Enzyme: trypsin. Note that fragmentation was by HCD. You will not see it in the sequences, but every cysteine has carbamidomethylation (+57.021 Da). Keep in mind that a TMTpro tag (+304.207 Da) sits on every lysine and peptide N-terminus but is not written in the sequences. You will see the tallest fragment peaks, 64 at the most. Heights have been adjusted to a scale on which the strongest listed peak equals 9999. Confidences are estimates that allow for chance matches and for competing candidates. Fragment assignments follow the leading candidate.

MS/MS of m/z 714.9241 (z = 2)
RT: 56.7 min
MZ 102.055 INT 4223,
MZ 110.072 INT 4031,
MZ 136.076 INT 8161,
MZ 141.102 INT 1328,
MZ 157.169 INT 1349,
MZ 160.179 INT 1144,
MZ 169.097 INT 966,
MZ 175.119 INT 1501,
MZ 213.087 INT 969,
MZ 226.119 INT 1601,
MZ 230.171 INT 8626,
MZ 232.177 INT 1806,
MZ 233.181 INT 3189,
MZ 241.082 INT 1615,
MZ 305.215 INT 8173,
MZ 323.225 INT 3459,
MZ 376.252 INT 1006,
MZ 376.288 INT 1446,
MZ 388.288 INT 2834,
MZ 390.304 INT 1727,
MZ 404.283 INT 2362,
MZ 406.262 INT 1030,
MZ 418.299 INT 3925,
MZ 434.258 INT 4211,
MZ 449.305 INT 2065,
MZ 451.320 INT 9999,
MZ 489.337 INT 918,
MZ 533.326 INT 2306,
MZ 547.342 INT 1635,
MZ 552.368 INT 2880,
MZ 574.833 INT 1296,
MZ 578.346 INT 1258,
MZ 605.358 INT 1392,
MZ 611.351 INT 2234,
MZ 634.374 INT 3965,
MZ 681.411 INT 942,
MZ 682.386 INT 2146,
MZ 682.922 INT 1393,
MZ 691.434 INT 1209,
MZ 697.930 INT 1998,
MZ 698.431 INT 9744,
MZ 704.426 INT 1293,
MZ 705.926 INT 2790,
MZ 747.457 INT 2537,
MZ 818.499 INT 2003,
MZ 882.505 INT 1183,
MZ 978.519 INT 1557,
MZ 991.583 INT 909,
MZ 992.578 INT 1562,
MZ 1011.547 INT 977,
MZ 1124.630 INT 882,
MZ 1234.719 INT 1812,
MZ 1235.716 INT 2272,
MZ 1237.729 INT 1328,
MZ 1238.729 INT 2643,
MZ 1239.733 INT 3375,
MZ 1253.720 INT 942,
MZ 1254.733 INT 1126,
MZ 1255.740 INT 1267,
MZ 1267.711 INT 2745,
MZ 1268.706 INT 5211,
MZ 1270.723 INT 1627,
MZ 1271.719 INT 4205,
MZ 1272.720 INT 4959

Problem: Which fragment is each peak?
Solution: 451.32 y1; 611.35 y2; 682.39 y3; 882.51 y5; 434.26 b1; 547.34 b2; 634.37 b3; 747.46 b4; 818.50 b5; 978.52 b6; 406.26 a1; 102.06 Imm-E; 305.22 cleaved tag

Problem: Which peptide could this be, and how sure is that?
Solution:
1) EISLACK | very high, 99%